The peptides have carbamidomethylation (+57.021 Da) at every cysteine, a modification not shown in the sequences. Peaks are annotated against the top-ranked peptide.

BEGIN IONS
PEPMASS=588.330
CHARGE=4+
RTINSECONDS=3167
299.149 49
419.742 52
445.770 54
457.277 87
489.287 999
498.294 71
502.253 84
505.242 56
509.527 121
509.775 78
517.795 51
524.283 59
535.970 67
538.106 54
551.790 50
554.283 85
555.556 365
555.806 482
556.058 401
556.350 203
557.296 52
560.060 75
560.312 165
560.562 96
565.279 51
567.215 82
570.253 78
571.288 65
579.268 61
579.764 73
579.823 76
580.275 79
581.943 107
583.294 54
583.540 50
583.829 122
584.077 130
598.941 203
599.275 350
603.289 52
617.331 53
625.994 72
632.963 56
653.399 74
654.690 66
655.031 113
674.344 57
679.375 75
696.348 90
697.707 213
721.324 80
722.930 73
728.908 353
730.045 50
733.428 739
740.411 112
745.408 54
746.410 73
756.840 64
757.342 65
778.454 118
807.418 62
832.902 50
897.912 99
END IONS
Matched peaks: 745.408 -> y(6)+, 778.454 -> y(14)++, 696.348 -> b(6)+, 535.970 -> b(15)+++, 654.690 -> b(18)+++, 697.707 -> b(19)+++, 740.411 -> b(20)+++, 583.829 -> p-H2O++++, 584.077 -> p-NH3++++
Proposed peptide: RYFGTAVGKARQAAKNEIEKL
Conf.: probable, 90%
Formula: C104H172N32O30
Explained intensity: 12%
Cleavages seen: 6 of 20
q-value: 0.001
Source protein: Proteasome subunit alpha type-3 (CHLRE_14g619550v5, A8HP17)
Protein positions: 159-179
Neutral mass: 2349.291 Da

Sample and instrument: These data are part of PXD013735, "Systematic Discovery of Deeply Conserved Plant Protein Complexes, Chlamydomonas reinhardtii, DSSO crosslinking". Sample from Chlamydomonas reinhardtii. Experimental condition: run type: fraction series; strain: UTEX 90; material: whole-cell native extract; treatment: DSSO crosslinking (0.5 mM, 1 hour); extract: size exclusion chromatography fraction of native extract; fraction: SEC fraction 15. Proteolytic enzyme: chymotrypsin. Instrument: Orbitrap Fusion Lumos (fragmentation by CID).